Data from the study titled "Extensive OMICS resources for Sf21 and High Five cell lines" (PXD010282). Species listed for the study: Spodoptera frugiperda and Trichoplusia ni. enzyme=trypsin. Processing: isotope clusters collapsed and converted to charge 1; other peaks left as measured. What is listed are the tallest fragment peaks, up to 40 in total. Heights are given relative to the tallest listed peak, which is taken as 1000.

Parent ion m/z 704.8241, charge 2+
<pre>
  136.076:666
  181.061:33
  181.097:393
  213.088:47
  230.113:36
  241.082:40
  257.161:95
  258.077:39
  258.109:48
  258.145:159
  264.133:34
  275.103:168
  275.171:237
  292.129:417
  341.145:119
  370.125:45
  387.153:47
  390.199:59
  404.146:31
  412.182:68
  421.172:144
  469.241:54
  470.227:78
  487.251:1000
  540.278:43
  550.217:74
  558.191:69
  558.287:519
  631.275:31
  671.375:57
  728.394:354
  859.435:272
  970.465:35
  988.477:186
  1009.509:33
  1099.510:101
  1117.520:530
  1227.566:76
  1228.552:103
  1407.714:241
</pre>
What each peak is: 275.171 y2 | 390.199 y3 | 487.251 y4 | 558.287 y5 | 671.375 y6 | 728.394 y7 | 859.435 y8 | 988.477 y9 | 1117.520 y10 | 292.129 b2 | 421.172 b3 | 550.217 b4 | 257.161 y2-H2O | 258.145 y2-NH3 | 469.241 y4-H2O | 470.227 y4-NH3 | 540.278 y5-H2O | 970.465 y9-H2O | 1099.510 y10-H2O | 1227.566 y11-H2O | 1228.552 y11-NH3 | 275.103 b2-NH3 | 404.146 b3-NH3 | 264.133 a2 | 213.088 internal PD | 230.113 internal QE-CO | 258.109 internal QE | 341.145 internal PDQ | 387.153 internal QEE | 412.182 internal APDQ | 136.076 Y immonium
Shortlist:
1. YQEEMGIAPDQK | confident, 99%
Modified residues: none | Elemental formula: C60H93N15O22S | Theoretical neutral mass: 1407.6340 Da | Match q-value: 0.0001 | Source protein: Elongation factor G, mitochondrial (LOC113501033, A0A7E5WAX9) | Location: 730-741 | Order taken from the database: Y1-Q2, Q11-K12